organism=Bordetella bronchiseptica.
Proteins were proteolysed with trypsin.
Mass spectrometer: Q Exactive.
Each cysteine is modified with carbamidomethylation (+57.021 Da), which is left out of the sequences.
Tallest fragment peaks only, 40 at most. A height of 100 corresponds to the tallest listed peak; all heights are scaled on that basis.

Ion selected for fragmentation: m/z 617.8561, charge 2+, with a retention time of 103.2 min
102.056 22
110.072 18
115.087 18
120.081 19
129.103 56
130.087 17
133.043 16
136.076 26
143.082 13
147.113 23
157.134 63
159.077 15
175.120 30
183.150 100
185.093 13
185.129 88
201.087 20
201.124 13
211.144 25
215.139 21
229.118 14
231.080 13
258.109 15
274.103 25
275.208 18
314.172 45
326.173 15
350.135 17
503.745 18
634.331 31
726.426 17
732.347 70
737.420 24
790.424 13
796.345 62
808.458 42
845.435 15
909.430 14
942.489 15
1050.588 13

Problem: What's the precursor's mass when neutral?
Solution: It comes to 1233.698 Da, via (m/z − 1.00728) × 2.

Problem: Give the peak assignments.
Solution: y1 +K = 147.11; y2 +K = 275.21; y6 = 737.42; y7 +A = 808.46; y9 +EI = 1050.59; b2 +LA = 185.13; b3 +E = 314.17; y1-H2O = 129.10; y1-NH3 = 130.09; b9-H2O = 942.49; a2 = 157.13; int(AGE) = 258.11; int(GEY) = 350.14; E immonium = 102.06; Y immonium = 136.08

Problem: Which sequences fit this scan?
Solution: LAEIAGEYLKK (near certain)

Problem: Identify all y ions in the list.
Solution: y1, y2, y6, y7 and y9.

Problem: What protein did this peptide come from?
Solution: Single-stranded DNA-binding protein (ssb, P66847), residues 62 to 72.

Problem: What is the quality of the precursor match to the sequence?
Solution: The m/z calculates to 617.8557, so the error is +0.6 ppm.